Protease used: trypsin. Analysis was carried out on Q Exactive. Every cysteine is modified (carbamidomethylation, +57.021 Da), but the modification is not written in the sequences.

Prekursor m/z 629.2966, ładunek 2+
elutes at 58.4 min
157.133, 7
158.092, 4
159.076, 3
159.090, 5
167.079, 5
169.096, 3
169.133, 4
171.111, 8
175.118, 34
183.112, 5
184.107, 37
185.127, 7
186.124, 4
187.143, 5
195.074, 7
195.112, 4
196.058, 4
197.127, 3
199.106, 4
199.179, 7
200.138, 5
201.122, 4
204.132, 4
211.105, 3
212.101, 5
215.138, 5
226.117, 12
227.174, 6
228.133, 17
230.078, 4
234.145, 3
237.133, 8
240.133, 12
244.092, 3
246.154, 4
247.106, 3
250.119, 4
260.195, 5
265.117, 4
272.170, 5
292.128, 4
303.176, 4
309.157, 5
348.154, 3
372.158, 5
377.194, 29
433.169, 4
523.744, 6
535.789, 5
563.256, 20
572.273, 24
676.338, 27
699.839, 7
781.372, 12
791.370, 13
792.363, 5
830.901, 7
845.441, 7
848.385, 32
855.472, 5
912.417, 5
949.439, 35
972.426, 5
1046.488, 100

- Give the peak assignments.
    175.12 y1 +R
  246.15 y2 +A
  377.19 y3 +M
  563.26 y5 +AD
  676.34 y6 +L
  791.37 y7 +D
  848.39 y8 +G
  949.44 y9 +T
  1046.49 y10 +P
  523.74 y10++
  572.27 y11++ +P
  212.10 b2 +NP
  309.16 b3 +P
  158.09 y1-NH3
  195.07 b2-NH3
  292.13 b3-NH3
  184.11 a2
  157.13 internal LA-CO
  159.08 internal TG
  171.11 internal PT-CO
  185.13 internal LA
  195.11 internal PP
  199.11 internal PT

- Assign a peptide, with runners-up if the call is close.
  1. NPPTGDLADMAR (almost certain, 99%)

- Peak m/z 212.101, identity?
  m/z 212.101 represents b2, namely the first 2 residues (NP), charge 1+.

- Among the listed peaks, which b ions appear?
  b2 and b3.